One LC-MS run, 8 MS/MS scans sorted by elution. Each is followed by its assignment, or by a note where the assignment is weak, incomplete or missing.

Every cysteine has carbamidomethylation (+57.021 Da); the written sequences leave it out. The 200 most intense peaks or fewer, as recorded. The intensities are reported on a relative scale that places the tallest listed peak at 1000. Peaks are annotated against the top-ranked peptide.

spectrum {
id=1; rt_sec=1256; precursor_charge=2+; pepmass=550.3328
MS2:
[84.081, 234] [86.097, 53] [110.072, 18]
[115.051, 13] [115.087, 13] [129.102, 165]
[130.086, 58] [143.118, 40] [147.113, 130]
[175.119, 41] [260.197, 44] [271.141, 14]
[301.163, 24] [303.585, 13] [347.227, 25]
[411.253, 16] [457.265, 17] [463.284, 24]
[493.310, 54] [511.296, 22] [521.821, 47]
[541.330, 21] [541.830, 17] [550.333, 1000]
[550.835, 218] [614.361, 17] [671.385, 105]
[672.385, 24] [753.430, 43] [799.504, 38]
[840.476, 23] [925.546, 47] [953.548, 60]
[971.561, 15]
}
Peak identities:
147.113 y1+
260.197 y2+
347.227 y3+
799.504 y6+
301.163 b3+
511.296 b5+
753.430 b6+
840.476 b7+
953.548 b8+
129.102 y1-H2O+
130.086 y1-NH3+
541.330 prec-H2O++
550.333 prec++
84.081 Imm-K-NH3
86.097 Imm-L/I
541.830 prec-H2O++ M+1
550.835 prec++ M+1
ID: SGRPLK[+114.0429]SLK
Confidence in the match: 90%
Bond coverage: 5 of 8; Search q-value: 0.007

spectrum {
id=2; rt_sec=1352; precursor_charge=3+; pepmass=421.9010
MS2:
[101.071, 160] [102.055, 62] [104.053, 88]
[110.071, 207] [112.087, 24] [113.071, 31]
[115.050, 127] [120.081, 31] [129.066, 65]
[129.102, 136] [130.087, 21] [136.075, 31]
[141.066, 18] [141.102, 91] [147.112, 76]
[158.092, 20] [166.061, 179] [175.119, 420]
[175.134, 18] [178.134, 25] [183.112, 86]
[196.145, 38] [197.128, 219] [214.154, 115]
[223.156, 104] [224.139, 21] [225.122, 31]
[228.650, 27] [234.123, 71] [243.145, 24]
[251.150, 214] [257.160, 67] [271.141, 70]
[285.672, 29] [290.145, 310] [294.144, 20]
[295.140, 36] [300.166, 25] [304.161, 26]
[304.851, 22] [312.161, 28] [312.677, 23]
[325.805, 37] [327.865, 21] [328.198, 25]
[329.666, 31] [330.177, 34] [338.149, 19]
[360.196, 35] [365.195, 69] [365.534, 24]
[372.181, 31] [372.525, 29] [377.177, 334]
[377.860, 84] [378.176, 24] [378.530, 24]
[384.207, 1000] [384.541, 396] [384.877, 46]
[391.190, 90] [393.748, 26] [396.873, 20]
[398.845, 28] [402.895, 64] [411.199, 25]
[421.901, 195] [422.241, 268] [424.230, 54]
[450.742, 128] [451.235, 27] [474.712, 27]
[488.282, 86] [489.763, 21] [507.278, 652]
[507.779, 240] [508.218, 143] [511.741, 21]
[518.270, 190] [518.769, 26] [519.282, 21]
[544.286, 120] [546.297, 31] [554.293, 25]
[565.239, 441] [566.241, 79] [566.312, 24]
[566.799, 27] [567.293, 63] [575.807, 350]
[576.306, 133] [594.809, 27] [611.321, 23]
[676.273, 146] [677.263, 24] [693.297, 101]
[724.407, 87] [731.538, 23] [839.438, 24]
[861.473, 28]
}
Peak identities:
175.119 y1+
290.145 y2+
329.666 y5++
507.278 y7++
575.807 y8++
384.207 y8+++
251.150 b2+
158.092 y1-NH3+
566.799 y8-H2O++
567.293 y8-NH3++
223.156 a2+
421.901 prec+++
611.321 int. K[+114.0429]RPD
110.071 Imm-H
112.087 Imm-R-NH3
384.541 y8+++ M+1
384.877 y8+++ M+2
507.779 y7++ M+1
576.306 y8++ M+1
ID: IHIK[+114.0429]RPDDR
Confidence in the match: 85%
Also possible: something else - 15%
Bond coverage: 5 of 8; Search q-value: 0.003

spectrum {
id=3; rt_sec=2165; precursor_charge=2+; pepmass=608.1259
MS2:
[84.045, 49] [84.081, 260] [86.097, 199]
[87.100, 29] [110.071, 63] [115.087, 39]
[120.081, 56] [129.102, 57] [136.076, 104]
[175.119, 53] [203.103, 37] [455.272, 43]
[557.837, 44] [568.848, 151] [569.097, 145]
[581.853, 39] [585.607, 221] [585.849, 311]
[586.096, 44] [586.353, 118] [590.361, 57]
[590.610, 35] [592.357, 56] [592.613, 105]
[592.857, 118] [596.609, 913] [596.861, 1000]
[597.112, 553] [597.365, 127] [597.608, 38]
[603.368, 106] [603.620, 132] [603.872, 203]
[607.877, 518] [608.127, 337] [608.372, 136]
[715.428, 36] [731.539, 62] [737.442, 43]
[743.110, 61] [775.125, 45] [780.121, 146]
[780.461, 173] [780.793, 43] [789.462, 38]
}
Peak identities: no assignments
ID: no reliable match

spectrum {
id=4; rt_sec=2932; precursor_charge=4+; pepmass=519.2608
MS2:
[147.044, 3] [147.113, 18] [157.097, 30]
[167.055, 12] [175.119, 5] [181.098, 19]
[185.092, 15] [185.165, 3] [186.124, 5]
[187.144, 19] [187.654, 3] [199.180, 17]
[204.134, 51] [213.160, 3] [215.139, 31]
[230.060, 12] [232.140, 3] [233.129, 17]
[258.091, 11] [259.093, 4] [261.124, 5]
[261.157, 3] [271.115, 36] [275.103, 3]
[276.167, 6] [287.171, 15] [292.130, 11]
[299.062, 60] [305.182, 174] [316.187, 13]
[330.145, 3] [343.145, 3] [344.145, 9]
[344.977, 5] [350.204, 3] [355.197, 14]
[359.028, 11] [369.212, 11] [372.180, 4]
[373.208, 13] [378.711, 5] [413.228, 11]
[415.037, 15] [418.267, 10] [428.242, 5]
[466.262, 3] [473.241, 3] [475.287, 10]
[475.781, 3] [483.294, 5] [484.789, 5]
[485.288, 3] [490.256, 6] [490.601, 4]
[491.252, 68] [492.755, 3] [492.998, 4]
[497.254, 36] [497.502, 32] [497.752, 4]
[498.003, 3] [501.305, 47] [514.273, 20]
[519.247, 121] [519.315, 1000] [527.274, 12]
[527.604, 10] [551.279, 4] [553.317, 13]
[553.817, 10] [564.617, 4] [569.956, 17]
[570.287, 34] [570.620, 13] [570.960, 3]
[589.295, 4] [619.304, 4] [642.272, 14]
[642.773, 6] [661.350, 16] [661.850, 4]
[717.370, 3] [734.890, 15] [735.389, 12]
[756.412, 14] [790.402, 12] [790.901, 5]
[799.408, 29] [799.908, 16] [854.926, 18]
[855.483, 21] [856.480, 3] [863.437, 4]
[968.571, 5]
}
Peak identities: no assignments
ID: unassigned

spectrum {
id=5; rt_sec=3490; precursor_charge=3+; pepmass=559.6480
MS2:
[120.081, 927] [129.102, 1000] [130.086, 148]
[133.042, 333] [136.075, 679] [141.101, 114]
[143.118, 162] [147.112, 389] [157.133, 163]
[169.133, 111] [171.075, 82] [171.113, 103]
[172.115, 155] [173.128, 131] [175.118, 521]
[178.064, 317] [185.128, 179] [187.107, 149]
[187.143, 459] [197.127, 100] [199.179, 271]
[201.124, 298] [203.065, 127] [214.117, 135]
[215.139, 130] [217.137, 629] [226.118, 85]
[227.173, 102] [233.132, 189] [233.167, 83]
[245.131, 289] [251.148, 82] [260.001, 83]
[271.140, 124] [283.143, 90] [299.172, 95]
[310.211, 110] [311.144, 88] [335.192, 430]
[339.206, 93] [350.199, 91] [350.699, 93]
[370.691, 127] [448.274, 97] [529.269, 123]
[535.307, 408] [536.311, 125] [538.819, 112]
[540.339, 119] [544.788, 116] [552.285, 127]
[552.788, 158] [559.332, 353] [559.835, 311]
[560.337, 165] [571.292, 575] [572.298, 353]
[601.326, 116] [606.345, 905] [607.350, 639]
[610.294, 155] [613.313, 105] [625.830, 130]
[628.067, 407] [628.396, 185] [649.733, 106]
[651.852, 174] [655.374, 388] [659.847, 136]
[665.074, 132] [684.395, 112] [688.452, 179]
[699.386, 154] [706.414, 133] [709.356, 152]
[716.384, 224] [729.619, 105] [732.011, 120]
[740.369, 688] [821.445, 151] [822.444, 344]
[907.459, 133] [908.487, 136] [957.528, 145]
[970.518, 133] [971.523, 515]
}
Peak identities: no assignments
ID: unknown

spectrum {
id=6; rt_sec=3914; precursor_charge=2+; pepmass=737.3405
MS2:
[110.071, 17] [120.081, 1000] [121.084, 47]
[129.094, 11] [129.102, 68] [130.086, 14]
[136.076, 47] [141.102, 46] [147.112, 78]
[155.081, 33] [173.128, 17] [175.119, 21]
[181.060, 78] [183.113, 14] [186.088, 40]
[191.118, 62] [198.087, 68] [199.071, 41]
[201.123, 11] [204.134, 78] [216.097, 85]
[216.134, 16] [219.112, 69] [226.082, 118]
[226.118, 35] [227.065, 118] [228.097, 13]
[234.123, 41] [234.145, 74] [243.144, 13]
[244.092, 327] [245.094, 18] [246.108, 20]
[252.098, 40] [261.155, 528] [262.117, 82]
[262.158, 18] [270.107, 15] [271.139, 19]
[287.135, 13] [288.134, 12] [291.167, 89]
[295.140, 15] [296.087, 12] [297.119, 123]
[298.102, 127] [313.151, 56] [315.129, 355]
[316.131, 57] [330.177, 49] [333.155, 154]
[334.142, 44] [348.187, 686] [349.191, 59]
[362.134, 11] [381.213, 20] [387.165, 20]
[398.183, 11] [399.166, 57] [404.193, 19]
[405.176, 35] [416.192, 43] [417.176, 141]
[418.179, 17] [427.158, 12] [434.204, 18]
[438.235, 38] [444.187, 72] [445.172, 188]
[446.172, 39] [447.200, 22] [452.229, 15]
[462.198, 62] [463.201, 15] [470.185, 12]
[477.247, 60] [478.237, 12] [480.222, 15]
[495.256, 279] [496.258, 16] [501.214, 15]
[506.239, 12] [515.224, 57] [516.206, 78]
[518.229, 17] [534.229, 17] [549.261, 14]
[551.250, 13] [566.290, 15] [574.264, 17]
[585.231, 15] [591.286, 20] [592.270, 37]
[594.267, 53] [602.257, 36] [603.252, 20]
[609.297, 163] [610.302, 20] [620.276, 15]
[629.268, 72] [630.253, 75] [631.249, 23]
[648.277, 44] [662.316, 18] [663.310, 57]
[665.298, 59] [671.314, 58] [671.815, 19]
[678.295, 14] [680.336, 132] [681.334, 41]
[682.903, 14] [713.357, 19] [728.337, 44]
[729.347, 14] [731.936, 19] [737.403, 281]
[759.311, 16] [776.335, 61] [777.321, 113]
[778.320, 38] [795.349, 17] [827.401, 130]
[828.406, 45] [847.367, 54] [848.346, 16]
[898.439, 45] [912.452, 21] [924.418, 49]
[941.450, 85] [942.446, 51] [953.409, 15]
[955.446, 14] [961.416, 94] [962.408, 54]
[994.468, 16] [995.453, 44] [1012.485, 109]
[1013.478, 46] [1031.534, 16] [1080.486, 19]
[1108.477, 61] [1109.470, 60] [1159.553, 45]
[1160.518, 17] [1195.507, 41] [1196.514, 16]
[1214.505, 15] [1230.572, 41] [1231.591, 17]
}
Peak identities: no assignments
ID: none found

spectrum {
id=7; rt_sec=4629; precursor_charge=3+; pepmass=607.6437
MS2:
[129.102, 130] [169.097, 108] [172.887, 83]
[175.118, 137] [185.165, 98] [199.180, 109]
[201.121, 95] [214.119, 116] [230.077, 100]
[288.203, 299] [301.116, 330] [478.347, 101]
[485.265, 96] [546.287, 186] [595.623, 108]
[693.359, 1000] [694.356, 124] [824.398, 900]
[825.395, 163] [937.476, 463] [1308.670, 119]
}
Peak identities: no assignments
ID: no reliable match

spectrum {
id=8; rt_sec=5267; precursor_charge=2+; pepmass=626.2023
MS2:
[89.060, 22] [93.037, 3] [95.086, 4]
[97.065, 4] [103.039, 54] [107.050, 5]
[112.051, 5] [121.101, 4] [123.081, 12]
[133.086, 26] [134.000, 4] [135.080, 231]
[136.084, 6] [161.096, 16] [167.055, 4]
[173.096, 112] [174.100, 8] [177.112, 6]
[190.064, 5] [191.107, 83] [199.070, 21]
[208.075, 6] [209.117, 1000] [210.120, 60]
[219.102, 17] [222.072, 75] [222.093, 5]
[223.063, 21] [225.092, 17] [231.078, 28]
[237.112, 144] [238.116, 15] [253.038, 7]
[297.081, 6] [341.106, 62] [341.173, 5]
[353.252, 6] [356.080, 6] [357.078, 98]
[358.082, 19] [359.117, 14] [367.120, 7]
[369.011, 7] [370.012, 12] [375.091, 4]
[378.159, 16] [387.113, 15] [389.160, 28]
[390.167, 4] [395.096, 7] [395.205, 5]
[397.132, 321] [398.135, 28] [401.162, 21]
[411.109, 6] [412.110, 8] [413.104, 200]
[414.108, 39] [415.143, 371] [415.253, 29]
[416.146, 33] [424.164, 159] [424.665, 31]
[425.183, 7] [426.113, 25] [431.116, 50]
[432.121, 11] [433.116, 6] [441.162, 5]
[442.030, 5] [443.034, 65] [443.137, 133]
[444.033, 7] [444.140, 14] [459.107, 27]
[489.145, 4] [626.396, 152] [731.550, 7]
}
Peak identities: no assignments
ID: none found

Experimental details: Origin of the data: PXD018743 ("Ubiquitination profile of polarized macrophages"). This one is from Mus musculus. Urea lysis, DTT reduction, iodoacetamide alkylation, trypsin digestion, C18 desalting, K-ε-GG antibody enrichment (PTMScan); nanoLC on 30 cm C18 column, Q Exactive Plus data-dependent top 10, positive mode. The sample: material: macrophages; treatment: vehicle (PBS); extract: K-ε-GG ubiquitin remnant peptide enrichment. The digest was prepared with trypsin. These are HCD spectra.